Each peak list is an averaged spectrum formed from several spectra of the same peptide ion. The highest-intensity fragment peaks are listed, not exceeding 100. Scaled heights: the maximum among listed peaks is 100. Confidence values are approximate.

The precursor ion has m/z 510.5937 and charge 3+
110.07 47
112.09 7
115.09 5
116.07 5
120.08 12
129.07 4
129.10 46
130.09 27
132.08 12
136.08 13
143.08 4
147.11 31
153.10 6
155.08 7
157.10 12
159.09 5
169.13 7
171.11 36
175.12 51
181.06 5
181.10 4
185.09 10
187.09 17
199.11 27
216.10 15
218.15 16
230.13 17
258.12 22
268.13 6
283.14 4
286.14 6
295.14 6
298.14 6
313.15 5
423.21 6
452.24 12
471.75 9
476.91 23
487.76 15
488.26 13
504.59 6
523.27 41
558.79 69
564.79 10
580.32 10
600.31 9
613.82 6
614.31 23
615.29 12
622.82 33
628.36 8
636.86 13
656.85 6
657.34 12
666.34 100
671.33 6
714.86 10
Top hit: TPSQAAASAIGERDR 99%
PTMs: none; Explained intensity: 57%; Protein: ATP-dependent DNA helicase Rep (rep, P09980); Order taken from the database: S8-D14
Labelled peaks:
175.12 y1
452.24 y8²⁺
487.76 y9²⁺
523.27 y10²⁺
558.79 y11²⁺
622.82 y12²⁺
666.34 y13²⁺
714.86 y14²⁺
476.91 y14³⁺
199.11 b2
286.14 b3
615.29 y5-NH3
613.82 y12-H2O²⁺
657.34 y13-H2O²⁺
181.10 b2-H2O
268.13 b3-H2O
171.11 a2
504.59 p-H2O³⁺
115.09 AA-CO internal
143.08 AA internal
157.10 PS-CO internal
185.09 PS internal
216.10 SQ internal
295.14 PSQ-H2O internal
313.15 PSQ internal
112.09 imm. R-NH3
488.26 y9²⁺ 13C

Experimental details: Organism of origin: Escherichia coli. The technique used to fragment the peptides was HCD.